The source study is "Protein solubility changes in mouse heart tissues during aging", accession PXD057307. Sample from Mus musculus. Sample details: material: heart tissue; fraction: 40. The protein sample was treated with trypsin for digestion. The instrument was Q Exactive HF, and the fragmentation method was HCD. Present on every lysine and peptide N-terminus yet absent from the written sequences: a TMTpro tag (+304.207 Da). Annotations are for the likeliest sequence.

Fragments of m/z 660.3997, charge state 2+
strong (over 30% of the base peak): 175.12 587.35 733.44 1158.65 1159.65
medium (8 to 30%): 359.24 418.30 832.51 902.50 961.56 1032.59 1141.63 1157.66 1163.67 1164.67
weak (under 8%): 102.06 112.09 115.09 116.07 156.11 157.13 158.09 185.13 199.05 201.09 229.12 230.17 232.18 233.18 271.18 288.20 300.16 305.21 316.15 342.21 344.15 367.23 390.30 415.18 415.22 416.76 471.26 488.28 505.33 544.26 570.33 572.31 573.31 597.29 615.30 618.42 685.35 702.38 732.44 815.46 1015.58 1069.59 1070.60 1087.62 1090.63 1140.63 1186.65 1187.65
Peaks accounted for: 175.12 y1 +R, 288.20 y2 +L, 359.24 y3 +A, 488.28 y4 +E, 587.35 y5 +V, 702.38 y6 +D, 815.46 y7 +L, 902.50 y8 +S, 418.30 b1 +L, 505.33 b2 +S, 618.42 b3 +L, 733.44 b4 +D, 832.51 b5 +V, 961.56 b6 +E, 1032.59 b7 +A, 158.09 y1-NH3, 271.18 y2-NH3, 342.21 y3-NH3, 471.26 y4-NH3, 570.33 y5-NH3, 685.35 y6-NH3, 390.30 a1, 157.13 internal AL-CO, 185.13 internal AL, 201.09 internal EA, 229.12 internal LD, 300.16 internal VEA, 316.15 internal SLD, 344.15 internal DVE, 415.18 internal DVEA, 415.22 internal SLDV, 102.06 immonium E, 112.09 immonium R-NH3, 305.21 tag ion
Best candidate: LSLDVEALR
Reliability: 99%
Modified residues: only the fixed ones | Elemental formula: C52[13C]7H103N13[15N]2O18 | Calculated monoisotopic mass: 1318.7781 Da | Intensity explained: 54% | Bond coverage: 8 of 8 | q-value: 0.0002 | Measured neutral mass: 1318.785 Da | Stretches of unproven order: none